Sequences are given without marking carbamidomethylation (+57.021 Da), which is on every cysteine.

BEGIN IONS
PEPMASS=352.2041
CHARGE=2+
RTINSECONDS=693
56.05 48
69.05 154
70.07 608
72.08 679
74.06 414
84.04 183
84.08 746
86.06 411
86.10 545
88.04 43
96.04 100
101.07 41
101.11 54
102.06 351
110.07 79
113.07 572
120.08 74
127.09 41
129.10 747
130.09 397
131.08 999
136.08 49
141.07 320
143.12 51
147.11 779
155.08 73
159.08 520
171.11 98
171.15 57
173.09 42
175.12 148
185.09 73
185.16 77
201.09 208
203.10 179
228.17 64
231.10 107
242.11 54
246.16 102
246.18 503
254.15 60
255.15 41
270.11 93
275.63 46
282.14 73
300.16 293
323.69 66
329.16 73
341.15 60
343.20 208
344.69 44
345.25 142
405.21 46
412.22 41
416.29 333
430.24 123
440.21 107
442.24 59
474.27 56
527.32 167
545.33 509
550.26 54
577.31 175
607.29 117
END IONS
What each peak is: 147.11 [y1], 246.18 [y2], 345.25 [y3], 416.29 [y4], 545.33 [y5], 323.69 [y6++], 159.08 [b2], 129.10 [y1-H2O], 130.09 [y1-NH3], 228.17 [y2-H2O], 527.32 [y5-H2O], 141.07 [b2-H2O], 270.11 [b3-H2O], 341.15 [b4-H2O], 440.21 [b5-H2O], 131.08 [a2], 343.20 [prec-H2O++], 143.12 [int. AV-CO], 171.11 [int. AV], 173.09 [int. EA-CO], 201.09 [int. EA], 203.10 [int. TE-CO], 231.10 [int. TE], 282.14 [int. EAV-H2O], 300.16 [int. EAV], 72.08 [imm. V], 74.06 [imm. T], 84.04 [imm. E-H2O], 84.08 [imm. K-NH3], 101.11 [imm. K], 102.06 [imm. E]
Best match: GTEAVVK [secure, 99%]
Mass error: +3.5 ppm | Bond coverage: 6 of 6 | Protein's organism: Mus musculus | Precursor neutral mass: 702.394 Da

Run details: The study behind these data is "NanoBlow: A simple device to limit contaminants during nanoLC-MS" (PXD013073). The sample was taken from Mus musculus. The enzyme used for digestion was trypsin. These are HCD spectra acquired on Q Exactive.